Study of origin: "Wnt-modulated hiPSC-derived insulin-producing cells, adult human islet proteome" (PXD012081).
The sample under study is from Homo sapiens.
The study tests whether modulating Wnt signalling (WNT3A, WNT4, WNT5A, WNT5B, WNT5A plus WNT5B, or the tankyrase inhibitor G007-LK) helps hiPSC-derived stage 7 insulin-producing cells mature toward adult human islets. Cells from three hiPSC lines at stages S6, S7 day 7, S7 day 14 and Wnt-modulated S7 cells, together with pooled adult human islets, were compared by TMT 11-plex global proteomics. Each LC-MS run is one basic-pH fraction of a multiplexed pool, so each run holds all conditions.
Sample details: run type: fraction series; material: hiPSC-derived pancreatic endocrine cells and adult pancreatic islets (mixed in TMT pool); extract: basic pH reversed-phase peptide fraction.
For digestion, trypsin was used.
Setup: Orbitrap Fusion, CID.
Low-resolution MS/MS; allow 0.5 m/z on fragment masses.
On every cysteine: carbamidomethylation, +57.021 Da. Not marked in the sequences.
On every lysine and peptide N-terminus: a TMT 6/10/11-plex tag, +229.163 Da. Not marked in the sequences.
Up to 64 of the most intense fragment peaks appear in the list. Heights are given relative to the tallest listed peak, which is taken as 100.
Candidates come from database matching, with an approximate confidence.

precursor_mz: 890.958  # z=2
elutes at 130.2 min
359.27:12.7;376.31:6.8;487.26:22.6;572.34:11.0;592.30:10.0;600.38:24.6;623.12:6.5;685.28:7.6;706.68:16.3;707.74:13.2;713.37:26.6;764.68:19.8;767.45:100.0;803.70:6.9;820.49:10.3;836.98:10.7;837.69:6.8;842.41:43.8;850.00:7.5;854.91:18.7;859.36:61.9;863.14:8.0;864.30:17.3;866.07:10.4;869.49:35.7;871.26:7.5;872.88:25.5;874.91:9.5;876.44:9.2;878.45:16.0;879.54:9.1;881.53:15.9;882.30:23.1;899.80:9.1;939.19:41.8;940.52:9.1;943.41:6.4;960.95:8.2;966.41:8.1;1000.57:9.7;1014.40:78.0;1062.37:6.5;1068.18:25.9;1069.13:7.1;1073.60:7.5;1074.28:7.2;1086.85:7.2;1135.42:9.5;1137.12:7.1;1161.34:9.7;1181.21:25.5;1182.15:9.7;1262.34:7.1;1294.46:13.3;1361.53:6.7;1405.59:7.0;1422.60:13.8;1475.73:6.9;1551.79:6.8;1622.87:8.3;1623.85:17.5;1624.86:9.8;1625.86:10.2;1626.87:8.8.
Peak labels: 767.45 y6+, 939.19 y8+ +GD, 1068.18 y9+ +E, 1294.46 y11+ +LL, 1422.60 y12+ +Q, 359.27 b1+ +E, 487.26 b2+ +Q, 600.38 b3+ +L, 713.37 b4+ +L, 842.41 b5+ +E, 1014.40 b7+ +GD, 1161.34 b8+ +F, 1262.34 b9+ +T, 1361.53 b10+ +V, 1475.73 b11+ +N, 864.30 y7-H2O+, 1405.59 y12-NH3+, 572.34 a3+, 685.28 a4+, 1069.13 y9+ isotope
Likeliest peptide: EQLLEGDFTVNMR, firm, 99%
Mods: only the fixed ones; Calculated mass: 1779.9028 Da; Share of listed intensity explained: 46%; Protein match: TBC1 domain family member 13 (TBC1D13, Q9NVG8); Location: 364-376; Stretches of unproven order: G6-D7, M12-R13